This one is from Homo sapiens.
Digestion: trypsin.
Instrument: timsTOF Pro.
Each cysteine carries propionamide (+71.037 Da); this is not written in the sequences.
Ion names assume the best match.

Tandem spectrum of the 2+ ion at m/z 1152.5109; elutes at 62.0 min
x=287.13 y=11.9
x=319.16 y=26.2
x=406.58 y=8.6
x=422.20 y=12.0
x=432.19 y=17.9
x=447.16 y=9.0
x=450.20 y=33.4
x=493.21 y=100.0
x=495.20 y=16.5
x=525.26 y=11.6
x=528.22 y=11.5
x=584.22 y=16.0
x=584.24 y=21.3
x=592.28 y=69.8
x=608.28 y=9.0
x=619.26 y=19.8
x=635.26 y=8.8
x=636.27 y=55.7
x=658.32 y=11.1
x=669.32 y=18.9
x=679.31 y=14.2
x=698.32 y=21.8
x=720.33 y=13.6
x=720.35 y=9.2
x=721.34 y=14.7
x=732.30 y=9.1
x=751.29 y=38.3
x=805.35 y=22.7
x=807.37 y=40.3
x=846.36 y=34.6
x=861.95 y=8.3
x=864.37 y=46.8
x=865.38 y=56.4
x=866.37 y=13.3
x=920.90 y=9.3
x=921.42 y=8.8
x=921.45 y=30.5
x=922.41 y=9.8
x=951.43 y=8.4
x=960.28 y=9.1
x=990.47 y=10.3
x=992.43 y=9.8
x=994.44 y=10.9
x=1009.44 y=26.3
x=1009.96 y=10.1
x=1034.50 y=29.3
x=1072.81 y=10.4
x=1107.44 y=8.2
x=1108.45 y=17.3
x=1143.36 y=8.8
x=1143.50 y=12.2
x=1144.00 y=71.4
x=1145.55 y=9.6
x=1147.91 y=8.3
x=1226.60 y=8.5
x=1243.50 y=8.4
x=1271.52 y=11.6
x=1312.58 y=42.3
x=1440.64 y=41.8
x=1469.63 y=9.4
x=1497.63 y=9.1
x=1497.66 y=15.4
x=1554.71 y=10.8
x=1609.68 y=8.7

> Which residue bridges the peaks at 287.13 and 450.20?
gap=163.07; residue=tyrosine (Y); residue mass=163.06

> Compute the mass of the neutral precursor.
2303.007 Da = 2 × (m/z − 1.00728).

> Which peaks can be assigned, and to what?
[(287.13, "b4"), (319.16, "y3"), (422.20, "a5"), (432.19, "b5-H2O"), (450.20, "b5"), (493.21, "y4"), (592.28, "y5"), (636.27, "b7"), (720.33, "y6"), (751.29, "b8"), (807.37, "y7"), (846.36, "b9-H2O"), (864.37, "b9"), (992.43, "b11"), (1009.44, "y18^2+"), (1034.50, "y9"), (1107.44, "b12"), (1143.50, "p-H2O^2+"), (1144.00, "p-NH3^2+"), (1312.58, "y11"), (1440.64, "y13"), (1497.66, "b15")]

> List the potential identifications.
#1 TGGAYGEDLGADYNLSQVCDGK 0.99